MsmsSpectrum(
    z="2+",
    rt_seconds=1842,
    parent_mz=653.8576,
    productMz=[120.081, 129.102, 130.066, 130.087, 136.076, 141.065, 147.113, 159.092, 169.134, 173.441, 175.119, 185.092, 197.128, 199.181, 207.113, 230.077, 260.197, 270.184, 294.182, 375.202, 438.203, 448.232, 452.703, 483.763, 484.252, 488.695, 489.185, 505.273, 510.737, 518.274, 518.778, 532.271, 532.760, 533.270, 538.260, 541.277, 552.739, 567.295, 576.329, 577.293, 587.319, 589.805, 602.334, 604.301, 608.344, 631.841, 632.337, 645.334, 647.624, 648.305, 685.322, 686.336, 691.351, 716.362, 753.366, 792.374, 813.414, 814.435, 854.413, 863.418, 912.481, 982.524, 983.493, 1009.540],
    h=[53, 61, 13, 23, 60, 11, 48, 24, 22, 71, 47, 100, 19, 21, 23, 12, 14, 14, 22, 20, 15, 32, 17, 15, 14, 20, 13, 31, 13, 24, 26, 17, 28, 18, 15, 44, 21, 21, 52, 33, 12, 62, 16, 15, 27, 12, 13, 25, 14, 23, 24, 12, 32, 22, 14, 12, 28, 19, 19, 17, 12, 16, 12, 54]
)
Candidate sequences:
  [Delta:H(2)C(2)]-TGLPVKFDEFK | moderate
Precursor neutral mass: 1305.701 Da
Fragment matches:
| m/z | ion |
|---|---|
| 185.092 | b2 |
| 129.102 | y1-H2O |
| 1009.540 | y8 |
| 120.081 | immonium F |
| 147.113 | y1 |
| 448.232 | y7-NH3(2+) |
| 505.273 | y8(2+) |
| 813.414 | y6 |
| 685.322 | y5 |
| 130.087 | y1-NH3 |
| 716.362 | int. PVKFDE |
| 294.182 | y2 |
| 270.184 | a3 |
| 912.481 | y7 |
| 587.319 | int. PVKFD |

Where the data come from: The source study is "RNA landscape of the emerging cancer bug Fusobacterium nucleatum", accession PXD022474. The sample was obtained from Fusobacterium nucleatum subsp. nucleatum ATCC 23726. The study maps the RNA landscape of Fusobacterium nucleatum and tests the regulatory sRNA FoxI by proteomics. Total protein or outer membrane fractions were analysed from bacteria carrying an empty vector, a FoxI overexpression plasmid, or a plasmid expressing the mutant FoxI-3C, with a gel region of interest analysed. Conditions of this sample: strain: ATCC 23726. The peptides result from digestion with trypsin. Instrument: Orbitrap Fusion, HCD.